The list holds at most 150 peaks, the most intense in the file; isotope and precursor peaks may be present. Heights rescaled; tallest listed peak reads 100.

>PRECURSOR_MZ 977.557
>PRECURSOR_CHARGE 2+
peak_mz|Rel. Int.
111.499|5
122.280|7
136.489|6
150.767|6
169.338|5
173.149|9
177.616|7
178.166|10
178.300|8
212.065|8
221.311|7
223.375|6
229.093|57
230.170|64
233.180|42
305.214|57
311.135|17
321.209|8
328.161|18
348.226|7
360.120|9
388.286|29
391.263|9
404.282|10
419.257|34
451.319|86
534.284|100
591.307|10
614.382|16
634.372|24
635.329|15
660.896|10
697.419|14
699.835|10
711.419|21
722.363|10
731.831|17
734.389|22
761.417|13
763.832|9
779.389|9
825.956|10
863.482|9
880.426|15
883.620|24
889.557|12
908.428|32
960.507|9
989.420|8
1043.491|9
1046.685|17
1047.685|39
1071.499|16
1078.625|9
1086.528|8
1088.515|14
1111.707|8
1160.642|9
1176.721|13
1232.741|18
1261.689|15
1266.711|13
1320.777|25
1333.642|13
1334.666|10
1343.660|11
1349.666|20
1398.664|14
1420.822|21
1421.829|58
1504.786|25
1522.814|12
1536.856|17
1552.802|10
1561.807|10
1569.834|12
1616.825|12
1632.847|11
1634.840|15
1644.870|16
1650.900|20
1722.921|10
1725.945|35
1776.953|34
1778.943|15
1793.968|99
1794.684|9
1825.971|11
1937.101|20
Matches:
- [+304.2071]-NDTSGEYK[+304.2071]K[+304.2071] | very high, 99%
PTMs: a TMTpro tag on the N-terminus, a TMTpro tag on K8 and a TMTpro tag on K9
Share of listed intensity explained: 27%
Cleavages seen: 8 of 8
Observed mass: 1953.099 Da
Stretches of unproven order: none
Annotated peaks:
| m/z | ion |
|---|---|
| 305.214 | tag ion |
| 391.263 | a1 |
| 419.257 | b1 |
| 451.319 | y1 |
| 534.284 | b2 |
| 635.329 | b3 |
| 722.363 | b4 |
| 779.389 | b5 |
| 883.620 | y2 |
| 908.428 | b6 |
| 1043.491 | a7 |
| 1046.685 | y3 |
| 1071.499 | b7 |
| 1232.741 | y5 |
| 1420.822 | y7 |

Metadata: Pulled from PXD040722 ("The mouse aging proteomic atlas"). Organism: Mus musculus. Sample details: strain: C57BL/6J; genotype: wild type; mixed in run: ages 6, 15, 24 and 30 months. The peptides result from digestion with trypsin. Spectrometer: Orbitrap Fusion Lumos.